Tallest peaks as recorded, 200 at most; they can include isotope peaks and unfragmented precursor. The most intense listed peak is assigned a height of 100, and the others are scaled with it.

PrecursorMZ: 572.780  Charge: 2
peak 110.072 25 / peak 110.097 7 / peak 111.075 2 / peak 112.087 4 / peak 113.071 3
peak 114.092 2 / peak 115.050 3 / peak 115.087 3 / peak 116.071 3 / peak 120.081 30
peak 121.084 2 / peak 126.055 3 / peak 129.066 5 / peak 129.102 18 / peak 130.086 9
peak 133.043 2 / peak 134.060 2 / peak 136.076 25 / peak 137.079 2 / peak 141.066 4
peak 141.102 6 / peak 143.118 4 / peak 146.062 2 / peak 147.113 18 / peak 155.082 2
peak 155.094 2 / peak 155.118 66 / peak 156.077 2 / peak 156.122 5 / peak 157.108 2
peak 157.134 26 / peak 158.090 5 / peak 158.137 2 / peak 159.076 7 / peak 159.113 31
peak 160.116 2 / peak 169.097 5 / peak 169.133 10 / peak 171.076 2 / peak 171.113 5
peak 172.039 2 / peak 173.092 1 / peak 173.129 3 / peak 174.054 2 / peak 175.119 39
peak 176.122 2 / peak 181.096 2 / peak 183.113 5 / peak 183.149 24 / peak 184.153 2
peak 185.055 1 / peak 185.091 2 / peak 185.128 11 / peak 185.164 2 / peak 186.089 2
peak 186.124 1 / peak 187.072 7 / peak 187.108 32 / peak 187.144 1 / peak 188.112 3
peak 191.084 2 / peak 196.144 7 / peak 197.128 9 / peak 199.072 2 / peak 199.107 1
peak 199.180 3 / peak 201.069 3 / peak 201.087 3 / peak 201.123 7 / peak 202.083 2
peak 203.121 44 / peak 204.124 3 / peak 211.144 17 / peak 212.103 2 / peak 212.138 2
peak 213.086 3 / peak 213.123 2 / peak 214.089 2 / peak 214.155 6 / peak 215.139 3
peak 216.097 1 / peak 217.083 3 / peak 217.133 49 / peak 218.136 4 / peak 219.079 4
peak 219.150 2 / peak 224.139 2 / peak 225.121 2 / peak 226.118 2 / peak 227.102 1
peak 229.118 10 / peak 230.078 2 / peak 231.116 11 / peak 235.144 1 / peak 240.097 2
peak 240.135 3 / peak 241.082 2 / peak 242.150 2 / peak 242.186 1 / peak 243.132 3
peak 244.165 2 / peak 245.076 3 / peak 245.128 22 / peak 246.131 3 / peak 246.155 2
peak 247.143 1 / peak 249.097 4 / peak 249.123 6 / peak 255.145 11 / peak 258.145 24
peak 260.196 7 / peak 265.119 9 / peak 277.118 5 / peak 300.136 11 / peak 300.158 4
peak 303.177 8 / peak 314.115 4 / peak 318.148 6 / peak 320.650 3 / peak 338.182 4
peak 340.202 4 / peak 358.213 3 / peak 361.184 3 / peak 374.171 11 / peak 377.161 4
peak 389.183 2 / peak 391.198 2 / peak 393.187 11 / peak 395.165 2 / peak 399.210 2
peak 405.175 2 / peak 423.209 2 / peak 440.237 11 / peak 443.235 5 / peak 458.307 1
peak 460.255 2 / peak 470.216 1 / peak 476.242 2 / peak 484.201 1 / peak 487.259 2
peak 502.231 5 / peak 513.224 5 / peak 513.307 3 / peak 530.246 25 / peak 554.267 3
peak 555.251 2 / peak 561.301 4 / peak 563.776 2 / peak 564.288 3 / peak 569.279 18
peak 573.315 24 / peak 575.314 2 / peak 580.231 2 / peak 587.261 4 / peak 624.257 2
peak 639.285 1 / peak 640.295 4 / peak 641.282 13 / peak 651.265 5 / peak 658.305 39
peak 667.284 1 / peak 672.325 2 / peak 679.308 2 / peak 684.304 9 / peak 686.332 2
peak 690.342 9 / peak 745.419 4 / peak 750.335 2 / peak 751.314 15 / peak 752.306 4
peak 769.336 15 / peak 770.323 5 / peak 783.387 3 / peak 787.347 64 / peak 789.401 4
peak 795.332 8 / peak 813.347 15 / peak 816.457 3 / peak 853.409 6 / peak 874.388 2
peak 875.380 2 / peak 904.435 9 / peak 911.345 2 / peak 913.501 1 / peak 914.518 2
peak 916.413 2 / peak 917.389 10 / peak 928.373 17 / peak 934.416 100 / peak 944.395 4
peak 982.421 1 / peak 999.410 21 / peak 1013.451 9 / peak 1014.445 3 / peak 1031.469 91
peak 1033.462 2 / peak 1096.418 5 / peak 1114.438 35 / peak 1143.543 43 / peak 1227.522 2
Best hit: LPFEQHW(diox)R [probable]
PTMs: dioxidation on W7
Calculated monoisotopic mass: 1143.5461 Da
Share of listed intensity explained: 35%
Neutral mass: 1143.545 Da
Stretches of unproven order: none
Marked peaks:
175.119  y1 +R
393.187  y2 +W(diox)
530.246  y3 +H
658.305  y4 +Q
787.347  y5 +E
934.416  y6 +F
1031.469  y7 +P
211.144  b2 +LP
358.213  b3 +F
487.259  b4 +E
157.108  y1-H2O
158.090  y1-NH3
513.224  y3-NH3
640.295  y4-H2O
641.282  y4-NH3
769.336  y5-H2O
770.323  y5-NH3
916.413  y6-H2O
917.389  y6-NH3
1013.451  y7-H2O
340.202  b3-H2O
183.149  a2
563.776  parent-H2O²⁺
374.171  int(PFE)
395.165  int(EQH)
405.175  int(FEQ)
502.231  int(PFEQ)
639.285  int(PFEQH)
110.072  immonium H
112.087  immonium R-NH3
120.081  immonium F
111.075  immonium H+i
121.084  immonium F+i
176.122  y1+i
184.153  a2+i
1014.445  y7-H2O+i

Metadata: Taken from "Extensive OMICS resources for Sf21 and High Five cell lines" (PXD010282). The study's record names Spodoptera frugiperda and Trichoplusia ni. Proteins were digested with trypsin. Fragments with a clear isotope pattern were recalculated as singly charged ions.